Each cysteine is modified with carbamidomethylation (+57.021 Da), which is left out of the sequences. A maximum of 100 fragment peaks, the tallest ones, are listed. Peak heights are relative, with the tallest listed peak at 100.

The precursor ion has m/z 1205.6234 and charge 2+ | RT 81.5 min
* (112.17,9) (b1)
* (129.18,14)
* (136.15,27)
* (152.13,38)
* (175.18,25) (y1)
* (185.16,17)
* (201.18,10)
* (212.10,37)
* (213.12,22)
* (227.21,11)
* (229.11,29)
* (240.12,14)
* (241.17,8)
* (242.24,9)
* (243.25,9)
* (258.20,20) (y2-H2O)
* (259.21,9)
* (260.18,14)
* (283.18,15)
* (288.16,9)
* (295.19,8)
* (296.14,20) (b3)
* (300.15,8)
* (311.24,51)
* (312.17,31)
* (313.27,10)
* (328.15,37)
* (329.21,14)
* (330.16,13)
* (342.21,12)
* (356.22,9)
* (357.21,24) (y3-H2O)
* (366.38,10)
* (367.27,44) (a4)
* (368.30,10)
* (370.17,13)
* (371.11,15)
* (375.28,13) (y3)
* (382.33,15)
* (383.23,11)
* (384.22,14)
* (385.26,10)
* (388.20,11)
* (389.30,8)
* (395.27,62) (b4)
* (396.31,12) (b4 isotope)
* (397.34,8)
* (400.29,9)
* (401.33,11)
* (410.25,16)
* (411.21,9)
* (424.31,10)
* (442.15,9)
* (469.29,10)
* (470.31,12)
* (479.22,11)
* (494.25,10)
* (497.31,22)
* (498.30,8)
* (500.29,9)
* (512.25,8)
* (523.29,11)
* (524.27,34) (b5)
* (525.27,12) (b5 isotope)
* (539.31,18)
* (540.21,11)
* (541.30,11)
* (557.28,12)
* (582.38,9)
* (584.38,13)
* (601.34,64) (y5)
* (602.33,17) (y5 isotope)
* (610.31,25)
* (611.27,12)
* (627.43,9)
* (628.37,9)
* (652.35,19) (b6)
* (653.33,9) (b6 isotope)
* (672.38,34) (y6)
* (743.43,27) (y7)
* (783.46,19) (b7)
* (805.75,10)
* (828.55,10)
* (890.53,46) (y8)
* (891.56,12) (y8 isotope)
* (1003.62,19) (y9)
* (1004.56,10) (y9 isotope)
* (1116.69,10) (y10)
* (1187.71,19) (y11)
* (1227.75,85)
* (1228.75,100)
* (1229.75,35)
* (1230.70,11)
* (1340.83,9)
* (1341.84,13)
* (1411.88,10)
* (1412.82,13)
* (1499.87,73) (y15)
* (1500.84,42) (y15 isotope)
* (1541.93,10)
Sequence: [Gln->pyro-Glu]-QALVEQMQPGSAALIFAAPEVTR
Est. probability: 0.99
Next best: nothing close
Modified residues: cyclisation to pyroglutamate on the N-terminus
Mass error: -1.7 ppm
Intensity explained: 37%
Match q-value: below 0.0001
Species: Escherichia coli
Precursor neutral mass: 2409.232 Da

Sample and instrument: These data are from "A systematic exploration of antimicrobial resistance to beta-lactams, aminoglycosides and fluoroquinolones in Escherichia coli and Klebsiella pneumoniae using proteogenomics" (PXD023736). Sample from Escherichia coli. The protein sample was treated with trypsin for digestion. Fragmentation: HCD; instrument: Orbitrap Fusion Lumos. Fragments were measured at unit resolution, so match them within 0.5 m/z.